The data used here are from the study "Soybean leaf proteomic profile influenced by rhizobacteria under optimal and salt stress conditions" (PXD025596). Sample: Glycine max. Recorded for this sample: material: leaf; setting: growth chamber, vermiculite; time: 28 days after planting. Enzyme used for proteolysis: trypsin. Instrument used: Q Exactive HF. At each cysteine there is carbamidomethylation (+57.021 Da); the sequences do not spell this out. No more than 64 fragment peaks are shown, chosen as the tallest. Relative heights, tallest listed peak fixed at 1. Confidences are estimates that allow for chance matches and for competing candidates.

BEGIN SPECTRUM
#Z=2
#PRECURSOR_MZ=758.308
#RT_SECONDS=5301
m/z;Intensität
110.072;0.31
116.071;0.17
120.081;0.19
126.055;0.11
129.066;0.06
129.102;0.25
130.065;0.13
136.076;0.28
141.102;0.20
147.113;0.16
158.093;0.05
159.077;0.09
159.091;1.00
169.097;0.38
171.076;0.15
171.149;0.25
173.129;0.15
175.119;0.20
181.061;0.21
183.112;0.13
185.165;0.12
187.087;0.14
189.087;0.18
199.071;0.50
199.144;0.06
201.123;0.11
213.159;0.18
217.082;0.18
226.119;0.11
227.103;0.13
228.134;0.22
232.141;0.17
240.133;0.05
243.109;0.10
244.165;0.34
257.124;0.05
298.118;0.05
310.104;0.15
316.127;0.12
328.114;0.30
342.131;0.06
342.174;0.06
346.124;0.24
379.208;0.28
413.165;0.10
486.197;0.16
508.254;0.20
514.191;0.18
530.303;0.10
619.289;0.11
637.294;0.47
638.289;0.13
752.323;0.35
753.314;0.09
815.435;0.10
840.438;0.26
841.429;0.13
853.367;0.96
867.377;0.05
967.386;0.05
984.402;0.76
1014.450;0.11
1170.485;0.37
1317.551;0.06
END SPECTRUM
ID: ESEWMTDEEFGR
Match confidence: confident
Not ruled out: -
Mods: none | Formula: C64H90N16O25S | Calculated mass: 1514.5984 Da | Matched intensity: 53% | Cleavages seen: 10 of 11 | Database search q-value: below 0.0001 | Source protein: Lipoxygenase (LOC100802459, I1KH70) | Protein's organism: Glycine max | Neutral mass: 1514.601 Da
Peak assignments:
  175.119 y1
  232.141 y2
  379.208 y3
  508.254 y4
  637.294 y5
  752.323 y6
  853.367 y7
  984.402 y8
  1170.485 y9
  217.082 b2
  346.124 b3
  158.093 y1-NH3
  619.289 y5-H2O
  967.386 y8-NH3
  199.071 b2-H2O
  328.114 b3-H2O
  514.191 b4-H2O
  189.087 a2
  298.118 internal-EW-H2O
  316.127 internal-EW
  120.081 imm F
  159.091 imm W